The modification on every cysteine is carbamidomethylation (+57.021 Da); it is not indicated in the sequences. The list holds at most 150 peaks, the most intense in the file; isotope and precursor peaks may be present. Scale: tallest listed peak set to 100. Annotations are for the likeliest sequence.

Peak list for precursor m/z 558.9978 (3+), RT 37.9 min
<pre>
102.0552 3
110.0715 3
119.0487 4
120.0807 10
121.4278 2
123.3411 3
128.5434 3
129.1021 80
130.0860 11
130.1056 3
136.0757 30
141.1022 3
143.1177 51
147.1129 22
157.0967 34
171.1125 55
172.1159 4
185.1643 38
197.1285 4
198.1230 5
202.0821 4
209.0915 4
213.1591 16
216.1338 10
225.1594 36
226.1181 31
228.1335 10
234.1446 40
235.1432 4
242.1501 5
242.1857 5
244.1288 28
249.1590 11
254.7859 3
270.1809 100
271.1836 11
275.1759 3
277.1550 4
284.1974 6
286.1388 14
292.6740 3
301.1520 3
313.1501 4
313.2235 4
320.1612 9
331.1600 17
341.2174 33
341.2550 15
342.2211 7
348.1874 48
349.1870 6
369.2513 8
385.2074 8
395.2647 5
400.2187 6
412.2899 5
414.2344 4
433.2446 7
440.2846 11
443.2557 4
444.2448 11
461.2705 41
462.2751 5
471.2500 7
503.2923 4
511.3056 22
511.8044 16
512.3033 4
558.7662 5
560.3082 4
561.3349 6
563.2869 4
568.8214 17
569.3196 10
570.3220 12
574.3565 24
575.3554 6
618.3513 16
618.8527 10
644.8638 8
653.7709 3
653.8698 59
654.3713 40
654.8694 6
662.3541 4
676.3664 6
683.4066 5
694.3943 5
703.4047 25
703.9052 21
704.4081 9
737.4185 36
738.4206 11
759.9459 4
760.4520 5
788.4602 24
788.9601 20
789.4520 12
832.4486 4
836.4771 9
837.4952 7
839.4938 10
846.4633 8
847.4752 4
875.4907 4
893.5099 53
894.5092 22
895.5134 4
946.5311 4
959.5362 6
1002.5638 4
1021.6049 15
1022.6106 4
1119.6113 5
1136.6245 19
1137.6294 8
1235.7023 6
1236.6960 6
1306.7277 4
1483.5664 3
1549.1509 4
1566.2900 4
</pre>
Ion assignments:
147.1129 → y1
234.1446 → y2
348.1874 → y3
461.2705 → y4
574.3565 → y5
737.4185 → y6
836.4771 → y7
893.5099 → y8
1021.6049 → y9
511.3056 → y9^2
1136.6245 → y10
568.8214 → y10^2
1235.7023 → y11
618.3513 → y11^2
1306.7277 → y12
653.8698 → y12^2
703.4047 → y13^2
759.9459 → y14^2
788.4602 → y15^2
157.0967 → b2
270.1809 → b3
369.2513 → b4
440.2846 → b5
839.4938 → b9
130.0860 → y1-17
216.1338 → y2-18
331.1600 → y3-17
443.2557 → y4-18
444.2448 → y4-17
875.4907 → y8-18
1119.6113 → y10-17
644.8638 → y12-18^2
694.3943 → y13-18^2
129.1021 → a2
242.1857 → a3
341.2550 → a4
412.2899 → a5
143.1177 → int. GL-28
171.1125 → int. GL
185.1643 → int. LV-28
202.0821 → int. NS
213.1591 → int. LV
228.1335 → int. LN
244.1288 → int. DK
249.1590 → int. YI-28
277.1550 → int. YI
284.1974 → int. LVA
286.1388 → int. AVD
301.1520 → int. DKG
320.1612 → int. GVY
341.2174 → int. ILN
385.2074 → int. VAVD
400.2187 → int. VDKG
414.2344 → int. AVDK
433.2446 → int. GVYI
136.0757 → imm. Y
130.1056 → a2 iso1
172.1159 → int. GL iso1
271.1836 → b3 iso1
342.2211 → int. ILN iso1
349.1870 → y3 iso1
462.2751 → y4 iso1
511.8044 → y9^2 iso1
512.3033 → y9^2 iso2
569.3196 → y10^2 iso1
575.3554 → y5 iso1
618.8527 → y11^2 iso1
654.3713 → y12^2 iso1
654.8694 → y12^2 iso2
703.9052 → y13^2 iso1
704.4081 → y13^2 iso2
738.4206 → y6 iso1
760.4520 → y14^2 iso1
788.9601 → y15^2 iso1
894.5092 → y8 iso1
895.5134 → y8 iso2
1022.6106 → y9 iso1
1137.6294 → y10 iso1
1236.6960 → y11 iso1
Best hit: VGLVAVDKGVYILNSK (99%)
PTMs: none | Molecular formula: C77H131N19O22 | Monoisotopic mass: 1673.9716 Da | Error: -0.0 ppm | Backbone bonds with an ion: 15 of 15 | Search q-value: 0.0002

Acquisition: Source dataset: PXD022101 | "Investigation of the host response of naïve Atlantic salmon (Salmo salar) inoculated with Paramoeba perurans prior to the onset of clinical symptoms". The biological material was derived from Salmo salar. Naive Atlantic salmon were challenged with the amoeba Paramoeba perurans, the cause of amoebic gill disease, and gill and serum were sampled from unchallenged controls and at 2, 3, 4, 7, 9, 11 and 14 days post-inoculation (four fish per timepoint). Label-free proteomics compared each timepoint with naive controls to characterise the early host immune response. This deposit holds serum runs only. Recorded for this sample: material: blood serum. Protease used: trypsin. Mass spectrometer Q Exactive, fragmentation HCD.